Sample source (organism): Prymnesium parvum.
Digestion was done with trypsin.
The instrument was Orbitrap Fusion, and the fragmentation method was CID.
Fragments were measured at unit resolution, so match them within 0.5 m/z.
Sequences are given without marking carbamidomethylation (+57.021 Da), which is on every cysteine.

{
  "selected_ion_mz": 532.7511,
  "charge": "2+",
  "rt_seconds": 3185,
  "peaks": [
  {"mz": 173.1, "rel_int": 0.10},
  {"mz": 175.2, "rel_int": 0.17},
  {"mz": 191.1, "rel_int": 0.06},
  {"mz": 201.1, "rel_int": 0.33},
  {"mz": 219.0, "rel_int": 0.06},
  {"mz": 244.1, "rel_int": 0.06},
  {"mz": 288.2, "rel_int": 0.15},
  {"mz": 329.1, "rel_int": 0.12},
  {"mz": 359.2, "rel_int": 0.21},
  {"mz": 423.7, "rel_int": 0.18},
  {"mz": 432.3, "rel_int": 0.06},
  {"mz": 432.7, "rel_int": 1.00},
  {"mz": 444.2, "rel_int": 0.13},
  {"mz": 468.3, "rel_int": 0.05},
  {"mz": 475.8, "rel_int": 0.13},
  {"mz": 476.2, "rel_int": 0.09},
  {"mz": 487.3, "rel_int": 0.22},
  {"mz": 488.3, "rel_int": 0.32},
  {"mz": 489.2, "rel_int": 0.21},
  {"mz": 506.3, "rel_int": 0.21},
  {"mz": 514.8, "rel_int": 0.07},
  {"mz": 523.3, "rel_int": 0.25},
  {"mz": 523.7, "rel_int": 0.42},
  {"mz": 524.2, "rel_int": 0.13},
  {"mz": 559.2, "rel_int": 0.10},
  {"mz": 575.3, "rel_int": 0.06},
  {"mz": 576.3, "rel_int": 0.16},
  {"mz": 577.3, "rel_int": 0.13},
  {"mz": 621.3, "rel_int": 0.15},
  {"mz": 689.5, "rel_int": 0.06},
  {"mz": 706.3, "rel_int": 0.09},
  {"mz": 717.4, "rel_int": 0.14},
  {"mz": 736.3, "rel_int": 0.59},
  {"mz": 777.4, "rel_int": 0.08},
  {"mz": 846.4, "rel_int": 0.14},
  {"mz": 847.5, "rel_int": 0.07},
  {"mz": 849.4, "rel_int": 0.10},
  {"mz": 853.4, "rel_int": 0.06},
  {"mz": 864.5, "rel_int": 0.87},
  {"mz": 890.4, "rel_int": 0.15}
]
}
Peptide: AEQDDFALR
Conf.: near certain, 99%
Other possibilities: n/a
Modifications: none
Elemental formula: C45H69N13O17
Monoisotopic mass: 1063.4934 Da
Share of listed intensity explained: 69%
Bonds covered: 7 of 8
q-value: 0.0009
Peak labels: 175.2 -> y1, 288.2 -> y2, 359.2 -> y3, 506.3 -> y4, 621.3 -> y5, 736.3 -> y6, 864.5 -> y7, 432.7 -> y7^2, 201.1 -> b2, 329.1 -> b3, 444.2 -> b4, 559.2 -> b5, 706.3 -> b6, 777.4 -> b7, 890.4 -> b8, 846.4 -> y7-H2O, 173.1 -> a2, 488.3 -> y8-H2O^2 or y4-H2O, 523.7 -> precursor-H2O^2